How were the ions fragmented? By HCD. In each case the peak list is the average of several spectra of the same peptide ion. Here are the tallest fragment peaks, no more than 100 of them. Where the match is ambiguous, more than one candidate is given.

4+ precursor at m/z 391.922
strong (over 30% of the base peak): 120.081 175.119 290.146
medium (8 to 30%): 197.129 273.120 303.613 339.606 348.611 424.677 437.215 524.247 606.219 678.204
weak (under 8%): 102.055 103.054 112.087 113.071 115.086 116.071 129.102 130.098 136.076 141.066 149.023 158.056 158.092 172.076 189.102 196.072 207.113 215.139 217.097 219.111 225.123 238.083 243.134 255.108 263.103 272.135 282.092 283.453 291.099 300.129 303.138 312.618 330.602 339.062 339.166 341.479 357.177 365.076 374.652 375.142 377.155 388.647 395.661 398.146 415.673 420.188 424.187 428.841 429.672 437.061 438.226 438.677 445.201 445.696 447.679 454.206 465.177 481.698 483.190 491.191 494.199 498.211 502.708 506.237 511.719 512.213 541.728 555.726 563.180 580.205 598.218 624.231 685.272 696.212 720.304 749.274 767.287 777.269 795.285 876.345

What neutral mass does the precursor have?
That works out to 1563.659 Da: (m/z − 1.00728) × 4.

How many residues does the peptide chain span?
It has 13 residues.

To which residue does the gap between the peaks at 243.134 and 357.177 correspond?
Measured gap 114.043 versus residue mass 114.043: a match to asparagine (N).

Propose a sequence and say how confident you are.
ELNADDVVFSFDR plus a potassium ion in place of a proton (+37.956 Da), site not determined (99%)

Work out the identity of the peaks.
| m/z | ion |
|---|---|
| 102.06 | a1 |
| 112.09 | immonium R-NH3 |
| 120.08 | immonium F |
| 158.09 | y1-NH3 |
| 175.12 | y1 |
| 215.14 | a2 |
| 219.11 | y3^2+ |
| 225.12 | b2-H2O |
| 243.13 | b2 |
| 263.10 | internal FD |
| 272.14 | y2-H2O |
| 273.12 | y2-NH3 |
| 290.15 | y2 |
| 339.17 | b3-H2O |
| 357.18 | b3 |
| 420.19 | y3-NH3 |
| 437.22 | y3 |
| 438.23 | y3 13C |
| 506.24 | y4-H2O |
| 511.72 | y8^2+ |
| 512.21 | y8^2+ 13C |
| 524.25 | y4 |
| 767.29 | a7 |
| 795.29 | b7 |
| 876.35 | b8-H2O |